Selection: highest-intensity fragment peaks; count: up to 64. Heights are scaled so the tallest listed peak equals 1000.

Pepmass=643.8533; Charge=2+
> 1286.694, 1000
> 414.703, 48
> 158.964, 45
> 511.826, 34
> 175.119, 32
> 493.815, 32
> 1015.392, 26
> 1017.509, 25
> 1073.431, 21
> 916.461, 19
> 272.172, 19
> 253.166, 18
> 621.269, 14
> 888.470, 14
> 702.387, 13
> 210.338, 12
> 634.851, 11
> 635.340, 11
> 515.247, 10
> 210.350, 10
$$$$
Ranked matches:
  LREWANTLAGR	high
Chemical formula: C56H91N19O16
Calculated mass: 1285.6891 Da
Explained intensity: 79%
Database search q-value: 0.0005
Protein's organism: Candidatus Nitrosocaldus
Fragment annotation: {"175.119": "y1", "702.387": "y7", "888.470": "y8", "1017.509": "y9", "253.166": "b2-NH3", "634.851": "parent-H2O²⁺", "635.340": "parent-NH3²⁺", "1286.694": "parent"}

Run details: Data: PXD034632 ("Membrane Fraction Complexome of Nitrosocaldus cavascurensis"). The sample comes from Candidatus Nitrosocaldus cavascurensis. Enzyme used for proteolysis: trypsin. MS used: Q Exactive HF. Fragment m/z values are singly charged equivalents where a charge could be assigned, and as recorded otherwise.